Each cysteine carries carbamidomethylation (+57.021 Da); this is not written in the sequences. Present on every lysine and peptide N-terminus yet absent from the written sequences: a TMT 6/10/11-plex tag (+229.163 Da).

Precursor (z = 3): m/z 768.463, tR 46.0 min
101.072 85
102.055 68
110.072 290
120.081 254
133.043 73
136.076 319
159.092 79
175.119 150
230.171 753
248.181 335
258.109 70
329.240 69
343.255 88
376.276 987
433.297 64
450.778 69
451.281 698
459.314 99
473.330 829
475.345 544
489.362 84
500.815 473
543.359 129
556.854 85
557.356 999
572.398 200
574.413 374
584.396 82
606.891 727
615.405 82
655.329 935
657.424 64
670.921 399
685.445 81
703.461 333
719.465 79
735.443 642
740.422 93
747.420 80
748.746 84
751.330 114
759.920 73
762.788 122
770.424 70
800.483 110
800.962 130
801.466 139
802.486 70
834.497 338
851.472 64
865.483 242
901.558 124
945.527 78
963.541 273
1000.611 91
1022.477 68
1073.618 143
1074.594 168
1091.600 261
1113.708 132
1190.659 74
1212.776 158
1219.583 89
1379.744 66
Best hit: KAQDVLVQEMEVVK [high, 99%]
Molecular formula: C94[13C]12H182N21[15N]3O29S; Calculated monoisotopic mass: 2302.3539 Da; Explained intensity: 61%; Bonds covered: 10 of 13; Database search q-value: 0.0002; Protein: Cell division cycle 5-like protein (Cdc5l, O08837); Position in protein: 631-644; Protein's organism: Rattus norvegicus; Measured neutral mass: 2302.367 Da; Stretches of unproven order: K1-D4
Ions assigned: 557.356 b6^2; 376.276 y1; 230.171 whole tag; 606.891 b7^2; 451.281 b4^2; 735.443 b9^2; 475.345 y2; 500.815 b5^2; 670.921 b8^2; 574.413 y3; 834.497 y5; 703.461 y4; 963.541 y6; 1091.600 y7; 865.483 b11^2; 1212.776 b7; 801.466 b10^2 isotope; 1113.708 b6; 800.962 b10^2; 901.558 b4; 762.788 precursor-17^3; 101.072 Q immonium; 685.445 y4-18; 945.527 y6-18; 1190.659 y8; 258.109 internal-QE; 102.055 E immonium

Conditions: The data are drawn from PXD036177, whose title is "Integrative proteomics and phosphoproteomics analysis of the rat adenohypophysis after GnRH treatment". The sample comes from Rattus norvegicus. Recorded for this sample: material: adenohypophysis; multiplexed conditions: negative control and GnRH (gonadorelin) treated. The proteins underwent trypsin digestion. The instrument was Q Exactive HF, and the fragmentation method was HCD.